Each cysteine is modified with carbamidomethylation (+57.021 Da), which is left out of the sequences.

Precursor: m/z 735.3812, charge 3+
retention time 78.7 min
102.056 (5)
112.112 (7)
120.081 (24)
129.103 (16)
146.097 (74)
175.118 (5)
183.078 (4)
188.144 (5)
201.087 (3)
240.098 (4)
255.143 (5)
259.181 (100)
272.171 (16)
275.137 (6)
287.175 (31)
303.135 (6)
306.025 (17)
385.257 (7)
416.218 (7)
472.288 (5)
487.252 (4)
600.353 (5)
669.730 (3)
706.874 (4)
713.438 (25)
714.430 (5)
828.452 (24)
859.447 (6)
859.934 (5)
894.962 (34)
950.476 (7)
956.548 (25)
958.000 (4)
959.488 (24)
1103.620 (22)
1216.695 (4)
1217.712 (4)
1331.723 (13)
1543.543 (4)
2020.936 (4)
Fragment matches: a2 at 259.181; y15^2+ at 894.962; b2 at 287.175; y8 at 956.548; y6 at 713.438; y16^2+ at 959.488; immonium F at 120.081; y7 at 828.452; y9 at 1103.620; y2 at 272.171; y11 at 1331.723; b3 at 416.218; y16-H2O^2+ at 950.476; a1 at 112.112; y3 at 385.257; y14^2+ at 859.447; immonium E at 102.056; y2-NH3 at 255.143; y4 at 472.288; y5 at 600.353; y1 at 175.118; y10 at 1216.695; b4 at 487.252; EA-H2O internal at 183.078; EA internal at 201.087
Peptide call: (+26)-LFEAEEQDLFKDIQSLPR, 80%

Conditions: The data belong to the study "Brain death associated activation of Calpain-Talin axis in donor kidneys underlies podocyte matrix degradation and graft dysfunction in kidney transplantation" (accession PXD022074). The sample is from Homo sapiens. The sample: run type: fraction series; material: kidney cortex biopsy, pooled; fraction: gel slice 12. Digestion: trypsin. Analysis was carried out on Q Exactive HF.